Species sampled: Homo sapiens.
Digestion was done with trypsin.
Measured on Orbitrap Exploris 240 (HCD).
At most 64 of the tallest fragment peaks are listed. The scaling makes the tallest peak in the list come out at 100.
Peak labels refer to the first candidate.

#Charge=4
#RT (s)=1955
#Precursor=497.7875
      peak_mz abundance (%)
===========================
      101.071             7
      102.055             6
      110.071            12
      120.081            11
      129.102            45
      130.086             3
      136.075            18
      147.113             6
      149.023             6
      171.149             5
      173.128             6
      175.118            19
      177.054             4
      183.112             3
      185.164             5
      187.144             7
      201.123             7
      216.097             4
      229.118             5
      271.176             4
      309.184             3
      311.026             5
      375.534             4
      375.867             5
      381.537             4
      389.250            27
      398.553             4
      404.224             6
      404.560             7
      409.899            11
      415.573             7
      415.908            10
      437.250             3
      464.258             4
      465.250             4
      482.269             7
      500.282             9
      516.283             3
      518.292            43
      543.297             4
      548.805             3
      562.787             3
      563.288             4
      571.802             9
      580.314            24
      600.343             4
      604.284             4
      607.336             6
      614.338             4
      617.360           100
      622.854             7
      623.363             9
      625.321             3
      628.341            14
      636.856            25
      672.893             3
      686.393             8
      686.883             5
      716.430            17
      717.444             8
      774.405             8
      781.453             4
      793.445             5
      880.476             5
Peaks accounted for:
| m/z | ion |
|---|---|
| 175.118 | y1+ +R |
| 389.250 | y3+ +TI |
| 518.292 | y4+ +E |
| 617.360 | y5+ +V |
| 309.184 | y5++ |
| 716.430 | y6+ +V |
| 129.102 | b2++ +KK |
| 516.283 | b9++ |
| 580.314 | b10++ +Q |
| 636.856 | b11++ +L |
| 686.393 | b12++ +V |
| 271.176 | y2-NH3+ |
| 500.282 | y4-H2O+ |
| 482.269 | b4-NH3+ |
| 464.258 | b8-NH3++ |
| 571.802 | b10-NH3++ |
| 628.341 | b11-NH3++ |
| 201.123 | int(VE-CO) |
| 216.097 | int(SQ) |
| 229.118 | int(VE) |
| 101.071 | Q immonium |
| 102.055 | E immonium |
| 136.075 | Y immonium |
Putative peptide: KKNQPGKYSQLVVETIR
How sure: high
Modifications: none; Monoisotopic mass: 1987.1215 Da; Error: -0.3 ppm; Protein: Histone H1.10 (H1-10, Q92522); Residues: 41-57; Observed mass: 1987.121 Da; Stretches of unproven order: N3-S9, T15-I16